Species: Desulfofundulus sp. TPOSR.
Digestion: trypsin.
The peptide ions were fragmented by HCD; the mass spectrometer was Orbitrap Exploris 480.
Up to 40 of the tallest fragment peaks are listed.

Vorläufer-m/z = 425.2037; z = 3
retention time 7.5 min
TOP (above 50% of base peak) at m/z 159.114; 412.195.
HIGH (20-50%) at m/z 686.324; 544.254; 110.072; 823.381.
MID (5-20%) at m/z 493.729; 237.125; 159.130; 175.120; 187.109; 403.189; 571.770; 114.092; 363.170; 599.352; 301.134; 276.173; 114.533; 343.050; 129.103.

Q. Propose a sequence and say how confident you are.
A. SVTYHGSEHTR, probability 0.99

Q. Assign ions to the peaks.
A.
ion	m/z
imm H	110.072
a2	159.114
y1	175.120
b2	187.109
int YH	301.134
y9^3	363.170
y7-18^2	403.189
y7^2	412.195
y8^2	493.729
y9^2	544.254
y6	686.324
y7	823.381